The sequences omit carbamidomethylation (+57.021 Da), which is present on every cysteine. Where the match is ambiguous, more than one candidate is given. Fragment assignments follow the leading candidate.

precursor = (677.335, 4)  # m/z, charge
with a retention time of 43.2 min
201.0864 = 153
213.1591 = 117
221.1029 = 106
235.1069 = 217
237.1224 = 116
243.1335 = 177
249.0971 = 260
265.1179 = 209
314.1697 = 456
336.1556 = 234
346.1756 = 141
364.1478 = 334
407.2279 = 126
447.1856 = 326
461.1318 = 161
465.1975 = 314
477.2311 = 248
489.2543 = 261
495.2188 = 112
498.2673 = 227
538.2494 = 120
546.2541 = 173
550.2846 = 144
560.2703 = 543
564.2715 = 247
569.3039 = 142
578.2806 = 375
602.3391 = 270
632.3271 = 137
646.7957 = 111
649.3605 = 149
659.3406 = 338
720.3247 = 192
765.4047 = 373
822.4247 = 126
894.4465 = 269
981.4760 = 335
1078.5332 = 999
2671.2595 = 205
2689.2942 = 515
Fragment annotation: 249.10 is b2-NH3; 489.25 is y3; 602.34 is y4; 765.40 is y5; 894.45 is y6; 981.48 is y7; 1078.53 is y8
Peptide: QHAFAHIDNHLDKTPSEYIQWR
Estimated probability: 0.90
Alternatives: n/a
Molecular formula: C122H176N36O35 | Backbone bonds with an ion: 6 of 21 | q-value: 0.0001 | Protein: Elongation factor 3 (SMACR_03040, A0A8S8ZNZ7) | Taxon: Sordaria macrospora | Measured neutral mass: 2705.311 Da

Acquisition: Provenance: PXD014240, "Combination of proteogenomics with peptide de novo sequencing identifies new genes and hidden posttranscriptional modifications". Organism: Sordaria macrospora. Digestion was done with trypsin.